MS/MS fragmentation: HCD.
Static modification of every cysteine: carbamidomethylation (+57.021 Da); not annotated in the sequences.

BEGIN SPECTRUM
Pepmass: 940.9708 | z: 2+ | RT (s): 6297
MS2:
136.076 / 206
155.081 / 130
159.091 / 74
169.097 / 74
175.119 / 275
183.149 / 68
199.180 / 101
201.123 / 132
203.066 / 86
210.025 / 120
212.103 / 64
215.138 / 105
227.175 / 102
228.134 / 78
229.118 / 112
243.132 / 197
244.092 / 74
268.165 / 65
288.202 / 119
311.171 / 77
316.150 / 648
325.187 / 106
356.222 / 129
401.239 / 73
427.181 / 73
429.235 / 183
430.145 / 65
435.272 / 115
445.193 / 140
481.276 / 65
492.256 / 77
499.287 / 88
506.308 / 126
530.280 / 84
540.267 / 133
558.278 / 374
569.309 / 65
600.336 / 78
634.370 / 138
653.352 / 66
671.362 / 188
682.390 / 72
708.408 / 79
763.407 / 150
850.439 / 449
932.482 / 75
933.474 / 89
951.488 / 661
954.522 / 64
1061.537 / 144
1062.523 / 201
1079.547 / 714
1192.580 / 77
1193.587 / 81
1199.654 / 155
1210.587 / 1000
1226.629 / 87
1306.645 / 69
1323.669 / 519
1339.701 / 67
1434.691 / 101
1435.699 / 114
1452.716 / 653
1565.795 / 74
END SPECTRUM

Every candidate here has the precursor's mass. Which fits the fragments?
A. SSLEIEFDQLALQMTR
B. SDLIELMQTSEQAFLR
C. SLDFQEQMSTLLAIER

B (SDLIELMQTSEQAFLR). Matching b and y ions: 2 for A, 18 for B and 4 for C.

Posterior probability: 99%
Fragment matches:
175.12,y1+
199.18,internal LI-CO
201.12,internal DL-CO
203.07,b2+
215.14,internal IE-CO
227.18,internal LI
229.12,internal DL
243.13,internal IE
288.20,y2+
316.15,b3+
401.24,a4+
429.24,b4+
435.27,y3+
506.31,y4+
530.28,a5+
540.27,b5-H2O+
558.28,b5+
634.37,y5+
653.35,b6-H2O+
671.36,b6+
763.41,y6+
850.44,y7+
933.47,y8-H2O+
951.49,y8+
1061.54,y9-H2O+
1062.52,y9-NH3+
1079.55,y9+
1192.58,y10-H2O+
1193.59,y10-H2O+ isotope
1210.59,y10+
1306.65,y11-NH3+
1323.67,y11+
1434.69,y12-H2O+
1435.70,y12-NH3+
1452.72,y12+
1565.80,y13+